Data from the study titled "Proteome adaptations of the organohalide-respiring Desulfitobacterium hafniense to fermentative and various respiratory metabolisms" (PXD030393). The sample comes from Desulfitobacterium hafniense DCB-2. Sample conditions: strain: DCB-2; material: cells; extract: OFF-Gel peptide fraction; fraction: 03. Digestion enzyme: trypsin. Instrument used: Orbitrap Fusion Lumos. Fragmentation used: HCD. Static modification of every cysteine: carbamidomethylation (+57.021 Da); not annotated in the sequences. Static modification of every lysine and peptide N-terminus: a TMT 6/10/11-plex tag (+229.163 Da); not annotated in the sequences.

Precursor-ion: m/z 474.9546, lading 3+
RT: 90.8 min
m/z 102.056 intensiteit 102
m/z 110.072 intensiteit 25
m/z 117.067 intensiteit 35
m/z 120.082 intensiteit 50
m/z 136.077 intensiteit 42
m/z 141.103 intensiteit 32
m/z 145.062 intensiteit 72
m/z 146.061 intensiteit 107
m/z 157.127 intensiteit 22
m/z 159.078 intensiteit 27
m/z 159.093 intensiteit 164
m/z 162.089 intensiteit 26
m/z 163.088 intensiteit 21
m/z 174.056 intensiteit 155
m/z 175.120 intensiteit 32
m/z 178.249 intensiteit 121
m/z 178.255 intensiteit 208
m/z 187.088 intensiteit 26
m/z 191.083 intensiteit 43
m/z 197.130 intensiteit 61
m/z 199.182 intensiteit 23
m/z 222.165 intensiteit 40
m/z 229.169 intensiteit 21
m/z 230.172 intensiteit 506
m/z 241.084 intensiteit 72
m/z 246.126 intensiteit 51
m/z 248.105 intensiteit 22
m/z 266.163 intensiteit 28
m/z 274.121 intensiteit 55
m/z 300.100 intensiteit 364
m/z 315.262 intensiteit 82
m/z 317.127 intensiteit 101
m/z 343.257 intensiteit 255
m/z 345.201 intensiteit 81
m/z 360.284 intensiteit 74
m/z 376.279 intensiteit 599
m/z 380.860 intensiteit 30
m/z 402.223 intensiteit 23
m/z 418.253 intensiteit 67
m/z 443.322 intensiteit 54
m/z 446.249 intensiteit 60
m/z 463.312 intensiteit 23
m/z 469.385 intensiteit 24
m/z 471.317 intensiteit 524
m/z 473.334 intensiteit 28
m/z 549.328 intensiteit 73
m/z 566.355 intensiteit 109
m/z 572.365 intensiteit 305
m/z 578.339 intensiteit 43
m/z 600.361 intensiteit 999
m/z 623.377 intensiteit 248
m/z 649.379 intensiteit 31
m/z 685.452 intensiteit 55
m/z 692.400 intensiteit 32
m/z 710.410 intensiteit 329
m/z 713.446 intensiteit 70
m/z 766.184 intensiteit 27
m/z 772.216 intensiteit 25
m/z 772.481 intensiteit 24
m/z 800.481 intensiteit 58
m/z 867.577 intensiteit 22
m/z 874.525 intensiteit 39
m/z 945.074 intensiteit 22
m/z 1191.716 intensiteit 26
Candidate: LQEISGW[Trp->Kynurenin]K (probable)
Modifications: oxidation to kynurenine on W7; Chemical formula: C59[13C]8H109N13[15N]2O18; Calculated mass: 1421.8284 Da; Cleavages seen: 7 of 7; Source protein: CO dehydrogenase/acetyl-CoA synthase delta subunit, TIM barrel (Dhaf_2796, B8FXA1); Taxon: Desulfitobacterium hafniense; Measured neutral mass: 1421.842 Da; Order taken from the database: none
Annotated peaks: 102.056: Imm-E, 117.067: int SG-CO, 145.062: int SG, 159.093: Imm-W, 230.172: cleaved tag, 248.105: int GW[Trp->Kynurenin], 315.262: a1, 343.257: b1, 376.279: y1, 443.322: a2, 471.317: b2, 549.328: y2-NH3, 566.355: y2, 572.365: a3, 600.361: b3, 623.377: y3, 685.452: a4, 692.400: y4-H2O, 710.410: y4, 713.446: b4, 772.481: a5, 800.481: b5